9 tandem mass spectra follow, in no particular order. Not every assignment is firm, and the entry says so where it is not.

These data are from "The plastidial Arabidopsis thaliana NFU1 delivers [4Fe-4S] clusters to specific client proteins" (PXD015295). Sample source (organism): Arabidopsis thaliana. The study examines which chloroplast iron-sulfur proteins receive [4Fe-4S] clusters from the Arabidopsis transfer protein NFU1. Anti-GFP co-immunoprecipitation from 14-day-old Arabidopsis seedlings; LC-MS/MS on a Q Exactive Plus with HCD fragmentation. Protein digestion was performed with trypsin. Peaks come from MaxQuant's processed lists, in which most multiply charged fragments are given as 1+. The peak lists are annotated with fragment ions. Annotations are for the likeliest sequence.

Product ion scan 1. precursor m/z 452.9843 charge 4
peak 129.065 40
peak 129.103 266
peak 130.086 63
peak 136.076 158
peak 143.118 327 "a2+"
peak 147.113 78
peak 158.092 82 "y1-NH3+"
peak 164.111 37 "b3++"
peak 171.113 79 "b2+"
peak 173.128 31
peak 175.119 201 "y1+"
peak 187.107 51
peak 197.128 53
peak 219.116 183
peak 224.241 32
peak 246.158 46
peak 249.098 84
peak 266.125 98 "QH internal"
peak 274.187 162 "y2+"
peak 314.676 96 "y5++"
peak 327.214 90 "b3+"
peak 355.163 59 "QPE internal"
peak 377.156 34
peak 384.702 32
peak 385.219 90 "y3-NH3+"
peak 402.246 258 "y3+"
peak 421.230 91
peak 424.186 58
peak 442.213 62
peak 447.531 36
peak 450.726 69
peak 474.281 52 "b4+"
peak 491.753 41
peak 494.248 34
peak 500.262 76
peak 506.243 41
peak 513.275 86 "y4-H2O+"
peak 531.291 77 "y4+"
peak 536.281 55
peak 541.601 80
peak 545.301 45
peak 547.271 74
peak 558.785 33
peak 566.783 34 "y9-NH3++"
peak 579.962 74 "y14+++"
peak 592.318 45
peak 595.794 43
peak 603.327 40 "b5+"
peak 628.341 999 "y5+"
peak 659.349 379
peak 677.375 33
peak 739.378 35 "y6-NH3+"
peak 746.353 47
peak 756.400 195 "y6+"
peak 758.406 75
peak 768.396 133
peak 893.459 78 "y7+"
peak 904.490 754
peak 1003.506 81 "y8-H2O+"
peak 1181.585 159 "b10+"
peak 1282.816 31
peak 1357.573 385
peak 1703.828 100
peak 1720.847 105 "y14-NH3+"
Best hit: AVRFQ[Deamidated]GQQHQPEQVR
Estimated confidence: highly likely, 85%
Runners-up: AVRFQGQ[Deamidated]QHQPEQVR [less likely, 10%]
Localization is not certain.
Molecular formula: C77H121N27O24; Theoretical neutral mass: 1807.9078 Da; Cleavages seen: 12 of 14; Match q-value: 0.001; Neutral mass: 1807.908 Da

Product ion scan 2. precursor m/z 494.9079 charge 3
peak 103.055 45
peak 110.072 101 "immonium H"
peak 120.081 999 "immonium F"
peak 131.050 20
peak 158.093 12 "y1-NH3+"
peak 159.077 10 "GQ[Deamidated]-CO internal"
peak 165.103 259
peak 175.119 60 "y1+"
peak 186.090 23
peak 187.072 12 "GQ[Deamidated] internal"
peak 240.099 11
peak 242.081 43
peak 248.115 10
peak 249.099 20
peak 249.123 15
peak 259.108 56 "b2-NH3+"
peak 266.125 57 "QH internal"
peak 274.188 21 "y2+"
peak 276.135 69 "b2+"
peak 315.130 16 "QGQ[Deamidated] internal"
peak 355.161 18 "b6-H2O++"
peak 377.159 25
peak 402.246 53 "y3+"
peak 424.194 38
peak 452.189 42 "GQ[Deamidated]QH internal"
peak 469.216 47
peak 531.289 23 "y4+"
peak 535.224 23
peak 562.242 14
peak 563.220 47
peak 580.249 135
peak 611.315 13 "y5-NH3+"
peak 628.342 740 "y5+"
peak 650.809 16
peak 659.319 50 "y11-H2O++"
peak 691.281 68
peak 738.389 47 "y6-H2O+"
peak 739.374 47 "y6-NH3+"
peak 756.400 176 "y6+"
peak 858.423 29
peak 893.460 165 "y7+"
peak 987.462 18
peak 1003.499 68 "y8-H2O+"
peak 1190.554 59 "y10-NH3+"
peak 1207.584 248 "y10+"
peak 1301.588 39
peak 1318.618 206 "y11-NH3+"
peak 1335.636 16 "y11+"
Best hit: FQGQ[Deamidated]QHQPEQVR
Estimated confidence: about even, 55%
Runners-up: FQGQQ[Deamidated]HQPEQVR [about even, 40%]
Localization is not certain.
Neutral mass: 1481.702 Da

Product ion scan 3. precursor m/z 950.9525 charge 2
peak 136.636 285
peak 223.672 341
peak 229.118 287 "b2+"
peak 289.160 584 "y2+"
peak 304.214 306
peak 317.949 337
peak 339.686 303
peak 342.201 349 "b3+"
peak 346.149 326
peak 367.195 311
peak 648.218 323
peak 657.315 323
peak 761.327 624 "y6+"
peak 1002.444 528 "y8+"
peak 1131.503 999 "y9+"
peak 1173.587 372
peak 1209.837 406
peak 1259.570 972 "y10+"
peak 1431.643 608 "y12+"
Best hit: IDLQTAQQ[Deamidated]LQNQDDNR
Estimated confidence: highly likely, 95%
Molecular formula: C76H125N25O32; Theoretical neutral mass: 1899.8922 Da; Cleavages seen: 8 of 15; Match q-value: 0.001; Neutral mass: 1899.890 Da

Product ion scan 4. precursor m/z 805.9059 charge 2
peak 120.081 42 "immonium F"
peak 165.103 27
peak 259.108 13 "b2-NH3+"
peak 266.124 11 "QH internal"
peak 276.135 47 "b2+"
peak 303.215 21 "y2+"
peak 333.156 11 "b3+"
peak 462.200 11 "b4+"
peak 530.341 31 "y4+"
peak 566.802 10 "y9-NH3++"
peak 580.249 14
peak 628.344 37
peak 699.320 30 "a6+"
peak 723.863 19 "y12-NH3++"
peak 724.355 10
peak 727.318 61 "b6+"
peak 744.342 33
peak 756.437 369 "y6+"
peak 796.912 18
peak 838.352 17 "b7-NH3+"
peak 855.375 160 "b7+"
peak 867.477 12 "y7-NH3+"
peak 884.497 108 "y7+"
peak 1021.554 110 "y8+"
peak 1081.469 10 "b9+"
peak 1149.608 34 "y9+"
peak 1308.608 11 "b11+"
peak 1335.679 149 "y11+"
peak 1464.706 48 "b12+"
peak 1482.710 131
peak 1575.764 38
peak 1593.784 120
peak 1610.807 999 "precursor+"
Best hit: FQGQ[Deamidated]QHQPEQVRK
Estimated confidence: almost certain, 98%
Molecular formula: C69H107N23O22; Theoretical neutral mass: 1609.7961 Da; Cleavages seen: 9 of 12; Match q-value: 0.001; Neutral mass: 1609.797 Da

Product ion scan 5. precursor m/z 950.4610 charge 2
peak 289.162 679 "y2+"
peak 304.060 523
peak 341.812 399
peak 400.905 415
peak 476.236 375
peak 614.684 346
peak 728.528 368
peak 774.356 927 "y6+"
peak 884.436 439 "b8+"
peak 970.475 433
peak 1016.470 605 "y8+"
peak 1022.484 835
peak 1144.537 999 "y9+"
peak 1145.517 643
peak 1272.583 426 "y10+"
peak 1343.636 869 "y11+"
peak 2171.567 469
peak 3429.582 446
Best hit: INVETAQQLQ[Deamidated]NQQDNR
Estimated confidence: highly likely, 85%
Molecular formula: C76H126N26O31; Theoretical neutral mass: 1898.9082 Da; Cleavages seen: 6 of 15; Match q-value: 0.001; Source protein: 12S seed storage protein CRB (CRB, P15456); Neutral mass: 1898.907 Da

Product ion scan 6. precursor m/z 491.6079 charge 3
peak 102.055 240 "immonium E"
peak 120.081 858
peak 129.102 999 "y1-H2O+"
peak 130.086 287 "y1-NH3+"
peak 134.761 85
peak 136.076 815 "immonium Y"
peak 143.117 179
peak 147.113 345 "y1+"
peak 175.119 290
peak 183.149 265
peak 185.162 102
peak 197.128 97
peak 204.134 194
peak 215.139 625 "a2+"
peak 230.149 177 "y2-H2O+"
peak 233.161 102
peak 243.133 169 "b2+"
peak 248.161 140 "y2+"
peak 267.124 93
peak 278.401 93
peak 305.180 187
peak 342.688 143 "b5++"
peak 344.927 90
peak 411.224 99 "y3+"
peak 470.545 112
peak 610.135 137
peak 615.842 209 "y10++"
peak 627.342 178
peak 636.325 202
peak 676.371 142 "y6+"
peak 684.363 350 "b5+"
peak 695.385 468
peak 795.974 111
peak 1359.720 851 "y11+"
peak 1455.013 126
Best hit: LED[Carbamidomethyl]LRIPPAYTK
Estimated confidence: more likely than not, 70%
Neutral mass: 1471.802 Da

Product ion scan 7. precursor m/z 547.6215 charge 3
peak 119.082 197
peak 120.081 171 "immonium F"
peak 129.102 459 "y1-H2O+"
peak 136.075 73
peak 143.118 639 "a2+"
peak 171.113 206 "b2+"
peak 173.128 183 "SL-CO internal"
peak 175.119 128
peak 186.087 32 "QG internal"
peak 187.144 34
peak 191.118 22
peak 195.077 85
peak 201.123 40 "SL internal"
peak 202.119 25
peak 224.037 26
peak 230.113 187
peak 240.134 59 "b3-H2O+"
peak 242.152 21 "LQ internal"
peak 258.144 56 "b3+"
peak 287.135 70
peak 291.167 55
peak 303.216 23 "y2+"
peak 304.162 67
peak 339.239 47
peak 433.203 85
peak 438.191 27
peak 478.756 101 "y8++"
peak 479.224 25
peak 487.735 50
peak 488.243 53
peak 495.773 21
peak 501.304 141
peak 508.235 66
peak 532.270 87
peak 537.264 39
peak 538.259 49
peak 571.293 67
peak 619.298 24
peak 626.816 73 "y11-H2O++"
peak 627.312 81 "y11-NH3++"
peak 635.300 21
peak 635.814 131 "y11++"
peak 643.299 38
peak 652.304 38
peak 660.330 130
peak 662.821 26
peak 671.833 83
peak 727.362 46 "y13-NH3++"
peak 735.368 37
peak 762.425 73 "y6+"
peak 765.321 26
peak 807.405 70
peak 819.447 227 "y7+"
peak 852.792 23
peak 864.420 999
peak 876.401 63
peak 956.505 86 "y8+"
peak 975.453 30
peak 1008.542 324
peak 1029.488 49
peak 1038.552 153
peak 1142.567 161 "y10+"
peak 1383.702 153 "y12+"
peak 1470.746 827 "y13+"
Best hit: AVSLQGQ[Deamidated]HGPFQSRK
Estimated confidence: about even, 60%
Runners-up: AVSLQ[Deamidated]GQHGPFQSRK [less likely, 35%]
Localization is not certain.
Neutral mass: 1639.843 Da

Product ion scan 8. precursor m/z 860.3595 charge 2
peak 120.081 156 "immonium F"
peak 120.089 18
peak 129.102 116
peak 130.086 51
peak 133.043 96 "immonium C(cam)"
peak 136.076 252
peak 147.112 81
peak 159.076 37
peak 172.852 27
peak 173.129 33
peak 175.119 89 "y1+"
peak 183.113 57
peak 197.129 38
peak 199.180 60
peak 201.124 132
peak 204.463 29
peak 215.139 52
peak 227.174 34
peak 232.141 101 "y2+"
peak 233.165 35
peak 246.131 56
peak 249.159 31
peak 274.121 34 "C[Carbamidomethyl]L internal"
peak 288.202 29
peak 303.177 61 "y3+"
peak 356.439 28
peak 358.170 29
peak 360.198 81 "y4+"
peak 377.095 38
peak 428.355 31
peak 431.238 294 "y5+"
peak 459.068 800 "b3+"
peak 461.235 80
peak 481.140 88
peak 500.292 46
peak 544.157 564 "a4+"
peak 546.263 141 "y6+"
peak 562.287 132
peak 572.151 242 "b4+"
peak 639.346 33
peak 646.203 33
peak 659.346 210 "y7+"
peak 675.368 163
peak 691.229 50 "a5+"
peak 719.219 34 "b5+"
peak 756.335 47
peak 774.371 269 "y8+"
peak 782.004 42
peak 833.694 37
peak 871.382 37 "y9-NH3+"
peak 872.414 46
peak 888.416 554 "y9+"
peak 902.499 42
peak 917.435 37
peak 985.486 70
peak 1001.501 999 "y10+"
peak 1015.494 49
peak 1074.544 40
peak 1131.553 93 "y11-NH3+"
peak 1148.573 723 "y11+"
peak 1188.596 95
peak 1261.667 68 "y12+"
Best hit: M[Oxidation]C[Trioxidation]C[Carbamidomethyl]LFINDLDAGAGR
Estimated confidence: highly likely, 90%
Molecular formula: C68H110N20O26S3; Theoretical neutral mass: 1718.7062 Da; Cleavages seen: 12 of 14; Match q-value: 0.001; Neutral mass: 1718.704 Da

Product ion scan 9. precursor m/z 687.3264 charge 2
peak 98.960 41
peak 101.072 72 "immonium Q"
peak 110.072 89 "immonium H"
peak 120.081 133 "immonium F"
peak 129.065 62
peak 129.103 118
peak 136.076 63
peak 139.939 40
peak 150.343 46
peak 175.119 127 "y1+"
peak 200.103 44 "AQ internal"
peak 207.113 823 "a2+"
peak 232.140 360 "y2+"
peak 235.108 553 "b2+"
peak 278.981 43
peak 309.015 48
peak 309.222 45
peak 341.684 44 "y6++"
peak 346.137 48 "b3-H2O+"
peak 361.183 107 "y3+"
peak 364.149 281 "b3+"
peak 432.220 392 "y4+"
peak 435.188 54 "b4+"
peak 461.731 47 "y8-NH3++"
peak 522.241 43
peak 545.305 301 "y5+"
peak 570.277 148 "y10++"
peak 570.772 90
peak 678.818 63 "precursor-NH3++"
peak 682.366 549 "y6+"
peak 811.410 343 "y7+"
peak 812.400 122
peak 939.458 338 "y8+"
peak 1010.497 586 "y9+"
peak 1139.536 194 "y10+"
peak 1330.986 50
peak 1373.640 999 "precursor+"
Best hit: SFEAQQ[Deamidated]HLAEGR
Estimated confidence: almost certain, 98%
Molecular formula: C58H88N18O21; Theoretical neutral mass: 1372.6371 Da; Cleavages seen: 10 of 11; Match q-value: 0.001; Neutral mass: 1372.638 Da